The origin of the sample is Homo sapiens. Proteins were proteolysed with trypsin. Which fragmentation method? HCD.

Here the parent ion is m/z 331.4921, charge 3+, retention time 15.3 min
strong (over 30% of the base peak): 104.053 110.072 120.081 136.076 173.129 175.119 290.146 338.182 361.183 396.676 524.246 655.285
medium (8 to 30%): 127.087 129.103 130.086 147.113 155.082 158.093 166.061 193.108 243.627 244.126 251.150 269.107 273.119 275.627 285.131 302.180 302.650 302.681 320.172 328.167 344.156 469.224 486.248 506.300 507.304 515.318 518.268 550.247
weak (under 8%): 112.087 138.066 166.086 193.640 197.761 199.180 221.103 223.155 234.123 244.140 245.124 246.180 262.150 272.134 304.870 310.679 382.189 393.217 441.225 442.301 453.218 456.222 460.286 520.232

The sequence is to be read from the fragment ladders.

Precursor m/z 331.4921 at 3+ works out to 991.454 Da neutral mass.

Stepping through the y ions from the C-terminus, beginning from water plus a proton (19.018):
y1 175.119: +156.101 = R
y2 290.146: +115.027 = perhaps D
y3 361.183: +71.037 = A
y4 524.246: +163.063 = Y
y5 655.285: +131.039 = M
The whole peptide (MH+) lies 337.18 above the last y ion, matching residues not identified by this step

Beginning at a proton (1.007), read the b ions from the N-terminus:
b? 338.182: +337.175 = residues not identified by this step
b? 469.224: +131.042 = M

Result: <gap 337.175>MYA<gap 115.027>R, incomplete where a mass is shown.

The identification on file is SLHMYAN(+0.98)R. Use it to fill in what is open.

Gap 337.175 -> SLH (337.175)
Gap 115.027 -> N(+0.98) (115.027)
The whole peptide comes to 991.455 Da, against 991.454 measured.

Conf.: 0.99
Peak identities: 175.119 is y1, 290.146 is y2, 361.183 is y3, 524.246 is y4, 655.285 is y5, 396.676 is y6^2+, 453.218 is y7^2+, 338.182 is b3, 469.224 is b4, 158.093 is y1-NH3, 272.134 is y2-H2O, 273.119 is y2-NH3, 344.156 is y3-NH3, 320.172 is b3-H2O, 173.129 is a2, 441.225 is a4, 223.155 is int(LH-CO), 251.150 is int(LH), 269.107 is int(HM), 382.189 is int(LHM), 104.053 is imm. M, 110.072 is imm. H, 112.087 is imm. R-NH3, 136.076 is imm. Y